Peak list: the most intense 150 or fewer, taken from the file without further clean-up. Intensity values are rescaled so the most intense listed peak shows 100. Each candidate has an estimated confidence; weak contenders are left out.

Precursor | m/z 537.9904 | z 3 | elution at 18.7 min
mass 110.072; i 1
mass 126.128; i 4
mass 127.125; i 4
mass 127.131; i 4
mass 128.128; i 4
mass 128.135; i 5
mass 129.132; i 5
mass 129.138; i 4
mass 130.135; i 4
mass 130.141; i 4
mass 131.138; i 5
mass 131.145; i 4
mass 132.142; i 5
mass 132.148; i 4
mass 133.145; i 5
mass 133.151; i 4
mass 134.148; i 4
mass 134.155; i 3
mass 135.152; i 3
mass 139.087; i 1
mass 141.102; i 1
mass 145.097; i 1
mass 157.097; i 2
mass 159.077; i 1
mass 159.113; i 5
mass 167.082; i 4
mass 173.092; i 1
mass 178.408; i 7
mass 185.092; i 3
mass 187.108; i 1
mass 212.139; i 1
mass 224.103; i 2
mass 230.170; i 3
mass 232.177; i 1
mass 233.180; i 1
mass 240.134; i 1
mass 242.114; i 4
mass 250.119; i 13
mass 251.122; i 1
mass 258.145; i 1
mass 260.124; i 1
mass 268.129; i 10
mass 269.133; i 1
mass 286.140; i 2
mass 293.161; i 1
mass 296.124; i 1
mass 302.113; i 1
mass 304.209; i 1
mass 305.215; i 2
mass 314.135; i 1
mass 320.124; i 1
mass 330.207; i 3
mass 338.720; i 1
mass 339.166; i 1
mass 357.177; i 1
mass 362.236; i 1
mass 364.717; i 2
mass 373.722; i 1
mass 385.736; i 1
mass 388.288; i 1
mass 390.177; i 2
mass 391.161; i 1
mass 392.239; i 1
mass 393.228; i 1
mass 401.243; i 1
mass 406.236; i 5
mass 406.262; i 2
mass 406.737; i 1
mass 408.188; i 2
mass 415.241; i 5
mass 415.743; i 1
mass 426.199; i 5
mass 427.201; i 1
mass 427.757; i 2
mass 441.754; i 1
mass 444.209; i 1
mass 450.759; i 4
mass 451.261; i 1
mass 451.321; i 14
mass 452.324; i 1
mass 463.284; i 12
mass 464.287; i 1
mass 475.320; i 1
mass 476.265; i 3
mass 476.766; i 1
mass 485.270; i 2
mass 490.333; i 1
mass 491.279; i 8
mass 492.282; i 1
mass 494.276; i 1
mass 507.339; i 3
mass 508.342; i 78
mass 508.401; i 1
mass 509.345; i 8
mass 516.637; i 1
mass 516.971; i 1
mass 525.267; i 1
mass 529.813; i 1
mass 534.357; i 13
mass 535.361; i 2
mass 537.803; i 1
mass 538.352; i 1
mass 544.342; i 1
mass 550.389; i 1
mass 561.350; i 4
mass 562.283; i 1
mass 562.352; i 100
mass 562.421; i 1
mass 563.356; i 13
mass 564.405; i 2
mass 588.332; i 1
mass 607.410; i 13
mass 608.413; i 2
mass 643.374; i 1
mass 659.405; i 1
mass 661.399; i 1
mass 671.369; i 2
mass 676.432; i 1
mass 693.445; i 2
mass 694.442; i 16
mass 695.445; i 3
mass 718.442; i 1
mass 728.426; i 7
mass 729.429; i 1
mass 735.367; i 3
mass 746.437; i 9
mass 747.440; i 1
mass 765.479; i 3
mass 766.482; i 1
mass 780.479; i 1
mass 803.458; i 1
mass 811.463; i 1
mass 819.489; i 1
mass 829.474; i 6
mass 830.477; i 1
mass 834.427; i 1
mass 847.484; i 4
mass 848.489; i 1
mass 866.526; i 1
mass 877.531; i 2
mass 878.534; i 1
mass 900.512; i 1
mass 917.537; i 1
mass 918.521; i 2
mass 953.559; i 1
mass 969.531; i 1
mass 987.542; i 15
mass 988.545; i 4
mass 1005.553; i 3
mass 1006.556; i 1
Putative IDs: {"(tmtpro)-TGVPSTASVGK(tmtpro)": "99%"}
Modified residues: a TMTpro tag on the N-terminus and a TMTpro tag on K11 | Elemental formula: C58[13C]14H124N14[15N]4O22 | Calculated monoisotopic mass: 1610.9489 Da | Mass error: +0.3 ppm | Explained intensity: 79% | Stretches of unproven order: none
Annotation: reporter ion at 126.128 | reporter ion at 127.125 | reporter ion at 127.131 | reporter ion at 128.128 | reporter ion at 128.135 | reporter ion at 129.132 | reporter ion at 129.138 | reporter ion at 130.135 | reporter ion at 130.141 | reporter ion at 131.138 | reporter ion at 131.145 | reporter ion at 132.142 | reporter ion at 132.148 | reporter ion at 133.145 | reporter ion at 133.151 | reporter ion at 134.148 | reporter ion at 134.155 | reporter ion at 135.152 | internal-TA-CO at 145.097 | internal-GV at 157.097 | internal-AS at 159.077 | internal-SV-CO at 159.113 | internal-PS-H2O at 167.082 | internal-TA at 173.092 | internal-PS at 185.092 | internal-SV at 187.108 | internal-ASV-H2O at 240.134 | internal-STA-H2O at 242.114 | internal-ASV at 258.145 | internal-STA at 260.124 | internal-PST-H2O at 268.129 | internal-PST-H2O iso1 at 269.133 | internal-PST at 286.140 | y3++ at 304.209 | cleaved tag at 305.215 | y4-H2O++ at 338.720 | internal-PSTA at 357.177 | b1 at 406.262 | internal-PSTAS at 444.209 | y1 at 451.321 | y1 iso1 at 452.324 | b2 at 463.284 | b2 iso1 at 464.287 | y2-H2O at 490.333 | y2 at 508.342 | y2 iso1 at 509.345 | a3 at 534.357 | a3 iso1 at 535.361 | b3-H2O at 544.342 | b3 at 562.352 | b3 iso1 at 563.356 | y3 at 607.410 | y3 iso1 at 608.413 | b4 at 659.405 | y4-H2O at 676.432 | y4 at 694.442 | y4 iso1 at 695.445 | a5 at 718.442 | b5-H2O at 728.426 | b5-H2O iso1 at 729.429 | b5 at 746.437 | b5 iso1 at 747.440 | y5 at 765.479 | y5 iso1 at 766.482 | a6 at 819.489 | b6-H2O at 829.474 | b6-H2O iso1 at 830.477 | b6 at 847.484 | b6 iso1 at 848.489 | y6 at 866.526 | b7-H2O at 900.512 | b7 at 918.521 | y7 at 953.559 | b8-H2O at 987.542 | b8-H2O iso1 at 988.545 | b8 at 1005.553 | b8 iso1 at 1006.556
Likely interfering peptide: (tmtpro)-GEPM(ox)PSELK(tmtpro), 3+, precursor 537.97. Ions: b2 at 491.279 | y2 at 564.405 | b3 at 588.332 | y3 at 693.445 | b4 at 735.367 | y4 at 780.479 | y5 at 877.531

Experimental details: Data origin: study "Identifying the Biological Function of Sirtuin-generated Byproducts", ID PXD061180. Species of origin: Homo sapiens. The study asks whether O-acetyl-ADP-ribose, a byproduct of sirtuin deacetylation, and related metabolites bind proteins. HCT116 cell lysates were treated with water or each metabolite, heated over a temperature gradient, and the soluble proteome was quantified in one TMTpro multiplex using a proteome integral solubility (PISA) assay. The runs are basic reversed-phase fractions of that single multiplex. Experimental condition: strain: HCT116; material: cell lysate; extract: soluble fraction after 48-58 °C heat gradient; multiplexed treatments: water control, O-acetyl-ADP-ribose, ADP-ribose, nicotinamide, NAD, AMP (1 mM each). The proteins were cleaved with trypsin. These are HCD spectra acquired on Orbitrap Fusion Lumos.